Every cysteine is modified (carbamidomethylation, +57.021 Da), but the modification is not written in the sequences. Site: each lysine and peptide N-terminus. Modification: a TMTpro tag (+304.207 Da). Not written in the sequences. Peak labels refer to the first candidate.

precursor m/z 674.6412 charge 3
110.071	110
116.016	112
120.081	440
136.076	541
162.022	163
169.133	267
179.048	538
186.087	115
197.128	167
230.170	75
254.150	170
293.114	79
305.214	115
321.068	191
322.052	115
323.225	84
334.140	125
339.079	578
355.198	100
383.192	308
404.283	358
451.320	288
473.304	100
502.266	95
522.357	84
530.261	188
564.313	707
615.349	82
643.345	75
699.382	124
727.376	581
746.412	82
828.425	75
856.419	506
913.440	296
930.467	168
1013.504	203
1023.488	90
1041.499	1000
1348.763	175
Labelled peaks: 120.081 is immonium F, 136.076 is immonium Y, 169.133 is internal PV-CO, 179.048 is y1, 186.087 is internal GQ, 197.128 is internal PV, 254.150 is internal PVG, 293.114 is internal YE, 305.214 is whole tag, 321.068 is y2-H2O, 334.140 is internal GEF, 339.079 is y2, 383.192 is internal PVGE, 404.283 is b1, 530.261 is internal PVGEF, 564.313 is b2, 643.345 is internal PVGEFI, 699.382 is a3, 727.376 is b3, 828.425 is a4, 856.419 is b4, 913.440 is b5, 1013.504 is a6, 1023.488 is b6-H2O, 1041.499 is b6
Ranking: {"VCYEGQPVGEFICC": "99%"}
Molecular formula: C81[13C]7H133N19[15N]2O27S3
Mass error: +0.0 ppm
Explained intensity: 81%
From protein: Glycerol-3-phosphate dehydrogenase [NAD(+)], cytoplasmic (Gpd1, O35077)
Residues: 328-341
Species: Rattus norvegicus
Precursor neutral mass: 2020.902 Da

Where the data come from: Sample: Rattus norvegicus. The sample: material: hippocampus; time: young adult (8 weeks old at start); tmt mix: ethanol gavage and water gavage rats; fraction: 18. Proteins were proteolysed with trypsin. The measurements were made on Q Exactive HF.